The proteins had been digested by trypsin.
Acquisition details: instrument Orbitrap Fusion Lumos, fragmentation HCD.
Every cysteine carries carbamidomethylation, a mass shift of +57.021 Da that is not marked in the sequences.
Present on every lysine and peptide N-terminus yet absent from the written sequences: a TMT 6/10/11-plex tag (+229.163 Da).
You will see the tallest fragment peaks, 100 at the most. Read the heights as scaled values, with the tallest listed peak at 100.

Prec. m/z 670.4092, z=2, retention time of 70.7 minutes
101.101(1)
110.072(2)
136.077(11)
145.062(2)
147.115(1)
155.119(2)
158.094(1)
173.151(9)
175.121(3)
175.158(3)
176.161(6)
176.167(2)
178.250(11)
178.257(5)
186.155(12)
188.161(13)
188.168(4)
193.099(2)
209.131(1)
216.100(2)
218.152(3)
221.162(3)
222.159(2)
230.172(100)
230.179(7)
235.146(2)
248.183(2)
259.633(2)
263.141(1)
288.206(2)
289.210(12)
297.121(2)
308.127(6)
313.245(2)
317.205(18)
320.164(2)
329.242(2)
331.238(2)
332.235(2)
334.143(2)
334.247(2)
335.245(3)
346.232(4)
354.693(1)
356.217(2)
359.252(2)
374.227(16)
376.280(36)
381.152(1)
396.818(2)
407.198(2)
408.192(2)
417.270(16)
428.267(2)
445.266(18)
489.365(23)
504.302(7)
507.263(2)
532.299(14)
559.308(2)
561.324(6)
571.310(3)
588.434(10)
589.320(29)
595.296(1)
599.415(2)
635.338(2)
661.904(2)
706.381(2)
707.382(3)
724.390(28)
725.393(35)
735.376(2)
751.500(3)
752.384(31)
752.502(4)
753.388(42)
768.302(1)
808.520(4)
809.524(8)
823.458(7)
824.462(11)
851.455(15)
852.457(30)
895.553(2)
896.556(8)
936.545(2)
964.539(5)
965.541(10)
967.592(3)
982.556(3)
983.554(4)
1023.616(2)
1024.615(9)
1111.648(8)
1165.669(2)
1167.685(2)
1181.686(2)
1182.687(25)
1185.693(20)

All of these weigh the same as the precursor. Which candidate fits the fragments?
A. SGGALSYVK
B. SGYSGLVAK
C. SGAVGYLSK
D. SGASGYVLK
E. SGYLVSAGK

Choose D, SGASGYVLK.

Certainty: very high, 99%
Explained peaks: 376.28 -> y1, 489.37 -> y2, 588.43 -> y3, 751.50 -> y4, 808.52 -> y5, 895.55 -> y6, 1023.62 -> y8, 317.21 -> b1, 374.23 -> b2, 445.27 -> b3, 532.30 -> b4, 589.32 -> b5, 752.38 -> b6, 851.46 -> b7, 964.54 -> b8, 359.25 -> y1-NH3, 356.22 -> b2-H2O, 571.31 -> b5-H2O, 289.21 -> a1, 346.23 -> a2, 417.27 -> a3, 504.30 -> a4, 561.32 -> a5, 724.39 -> a6, 823.46 -> a7, 936.55 -> a8, 216.10 -> GAS internal, 308.13 -> SGY internal, 320.16 -> GYV internal, 407.20 -> SGYV internal, 136.08 -> Imm-Y, 230.17 -> tag ion